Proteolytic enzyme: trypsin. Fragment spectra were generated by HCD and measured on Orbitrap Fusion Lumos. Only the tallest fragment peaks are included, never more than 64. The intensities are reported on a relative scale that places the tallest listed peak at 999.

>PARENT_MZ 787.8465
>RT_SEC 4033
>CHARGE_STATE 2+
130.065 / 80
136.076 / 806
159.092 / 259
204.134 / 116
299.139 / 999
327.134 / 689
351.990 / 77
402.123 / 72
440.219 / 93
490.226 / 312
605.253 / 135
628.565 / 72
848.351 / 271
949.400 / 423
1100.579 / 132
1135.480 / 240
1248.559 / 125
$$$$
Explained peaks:
y2: 204.134
y5: 490.226
y6: 605.253
y8: 848.351
y9: 949.400
y10: 1135.480
y11: 1248.559
b2: 327.134
b3: 440.219
a2: 299.139
int DGND: 402.123
imm Y: 136.076
imm W: 159.092
Best match: YYLWTGWDGNDGK (near certain)
Modified residues: none | Monoisotopic mass: 1573.6838 Da | Error: -3.4 ppm | Explained intensity: 93% | Bond coverage: 7 of 12 | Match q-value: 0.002 | Precursor neutral mass: 1573.678 Da | Order taken from the database: G6-W7, G9-D11, G12-K13